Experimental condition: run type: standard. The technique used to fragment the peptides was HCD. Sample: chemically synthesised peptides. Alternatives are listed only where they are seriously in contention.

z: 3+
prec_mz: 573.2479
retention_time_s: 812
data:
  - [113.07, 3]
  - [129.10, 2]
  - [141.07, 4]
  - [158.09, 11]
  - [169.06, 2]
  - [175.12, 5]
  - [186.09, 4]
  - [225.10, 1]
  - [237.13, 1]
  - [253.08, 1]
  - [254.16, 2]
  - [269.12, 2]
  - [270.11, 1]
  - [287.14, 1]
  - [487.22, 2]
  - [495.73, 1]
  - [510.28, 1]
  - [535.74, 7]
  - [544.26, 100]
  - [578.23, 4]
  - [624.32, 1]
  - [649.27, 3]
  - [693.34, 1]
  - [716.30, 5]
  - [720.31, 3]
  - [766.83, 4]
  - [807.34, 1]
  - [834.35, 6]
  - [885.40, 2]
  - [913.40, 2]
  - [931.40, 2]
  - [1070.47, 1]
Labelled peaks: 544.26 [y10(2+)], 158.09 [a2], 535.74 [y10-NH3(2+)], 834.35 [y8], 716.30 [y14(2+)], 175.12 [y1], 186.09 [b2], 766.83 [y15(2+)], 578.23 [y5], 649.27 [y6], 720.31 [y7], 487.22 [y9-NH3(2+)], 254.16 [int. PR], 269.12 [b3-H2O], 169.06 [b2-NH3], 1070.47 [y10-NH3], 287.14 [b3], 510.28 [int. PRNAA], 495.73 [y9(2+)], 270.11 [b3-NH3]
Candidates, best first:
* NATGGDDPRNAAGGC[Carbamidomethyl]ER (prob. 99%)
Modified residues: carbamidomethylation on C15
Precursor mass error: -0.9 ppm
Share of listed intensity explained: 88%
Observed mass: 1716.722 Da